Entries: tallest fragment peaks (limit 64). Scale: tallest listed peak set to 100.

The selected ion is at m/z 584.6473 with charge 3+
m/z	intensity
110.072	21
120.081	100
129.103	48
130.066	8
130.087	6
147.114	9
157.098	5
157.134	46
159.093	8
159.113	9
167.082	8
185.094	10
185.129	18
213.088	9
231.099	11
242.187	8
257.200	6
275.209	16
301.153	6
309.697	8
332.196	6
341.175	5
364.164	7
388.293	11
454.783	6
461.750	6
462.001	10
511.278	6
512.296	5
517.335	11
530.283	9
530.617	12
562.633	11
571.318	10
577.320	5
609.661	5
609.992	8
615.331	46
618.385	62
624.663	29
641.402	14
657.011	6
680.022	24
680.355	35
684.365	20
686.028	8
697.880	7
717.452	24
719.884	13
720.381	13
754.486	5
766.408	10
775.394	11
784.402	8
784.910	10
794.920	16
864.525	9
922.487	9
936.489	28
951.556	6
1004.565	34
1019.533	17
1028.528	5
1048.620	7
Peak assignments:
147.11,y1 +K
332.20,y4 +GGA
1004.57,y10
571.32,y11^2 +H
684.37,y13^2 +PE
719.88,y14^2 +A
784.40,y15^2 +E
185.13,b2 +AL
129.10,y1-H2O
130.09,y1-NH3
775.39,y15-H2O^2
157.13,a2
364.16,internal PEH
110.07,immonium H
120.08,immonium F
720.38,y14^2 isotope
784.91,y15^2 isotope
Peptide matches:
1. ALEAPEHPFMAIIGGAK (confidence 90%)
Elemental formula: C80H126N20O22S; Monoisotopic mass: 1750.9076 Da; Error: +7.1 ppm; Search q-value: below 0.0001; Source protein: Phosphoglycerate kinase (pgk, A0A8S0WDY2); Residues: 182-198; Observed mass: 1750.920 Da; Order not shown by the fragments: A1-L2, P5-E6, P8-I13, G14-A16

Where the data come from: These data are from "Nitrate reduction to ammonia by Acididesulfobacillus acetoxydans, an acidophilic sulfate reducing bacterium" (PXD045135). Biological source: Acididesulfobacillus acetoxydans. Experimental condition: strain: DSM 29876; material: cells; medium: anoxic basal medium with glycerol and yeast extract; time: mid-exponential phase; treatment: sulfate as electron acceptor (20 mM sulfate). The sample was digested using trypsin. Recorded with HCD fragmentation (instrument: Orbitrap Exploris 480).